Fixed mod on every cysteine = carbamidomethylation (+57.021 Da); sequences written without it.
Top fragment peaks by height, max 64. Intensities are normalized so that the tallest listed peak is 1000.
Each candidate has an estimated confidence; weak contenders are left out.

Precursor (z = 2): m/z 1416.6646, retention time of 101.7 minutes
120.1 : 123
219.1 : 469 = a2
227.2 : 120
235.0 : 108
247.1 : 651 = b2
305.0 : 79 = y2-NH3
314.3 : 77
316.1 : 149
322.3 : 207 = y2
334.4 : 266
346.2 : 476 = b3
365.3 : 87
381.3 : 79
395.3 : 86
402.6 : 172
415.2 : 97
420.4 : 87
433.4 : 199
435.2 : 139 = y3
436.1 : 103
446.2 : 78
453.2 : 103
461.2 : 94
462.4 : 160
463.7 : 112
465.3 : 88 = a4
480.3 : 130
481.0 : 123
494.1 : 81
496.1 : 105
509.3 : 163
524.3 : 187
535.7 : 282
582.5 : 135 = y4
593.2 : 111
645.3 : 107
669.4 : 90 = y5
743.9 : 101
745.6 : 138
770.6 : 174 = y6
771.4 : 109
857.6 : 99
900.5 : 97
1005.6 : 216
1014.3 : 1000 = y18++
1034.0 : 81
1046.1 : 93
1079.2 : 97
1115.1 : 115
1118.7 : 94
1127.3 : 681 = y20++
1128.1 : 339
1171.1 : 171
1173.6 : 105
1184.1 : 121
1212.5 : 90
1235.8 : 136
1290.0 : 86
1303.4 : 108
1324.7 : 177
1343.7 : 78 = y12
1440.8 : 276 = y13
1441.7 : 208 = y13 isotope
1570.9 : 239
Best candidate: FVVFSPEPAECEPGNDSTVTSFIFR
Certainty: 0.90
Lower-ranked matches: none
PTMs: only the fixed ones
Elemental formula: C128H186N30O41S
Intensity explained: 43%
Organism: Methylorubrum extorquens

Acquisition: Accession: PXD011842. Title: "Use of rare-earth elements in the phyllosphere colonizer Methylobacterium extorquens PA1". Organism of origin: Methylorubrum extorquens PA1. Cells lysed in 8 M urea by sonication, reduced with TCEP, alkylated with iodoacetamide, trypsin-digested, C18-desalted; nanoLC on a 50 cm EASY-Spray C18 column, Orbitrap Fusion DDA top-speed with HCD and ion-trap MS2. Recorded for this sample: strain: PA1; material: bacterial cells. The peptides result from digestion with trypsin. MS instrument: Orbitrap Fusion | fragmentation: HCD. Fragments were measured at unit resolution, so match them within 0.5 m/z.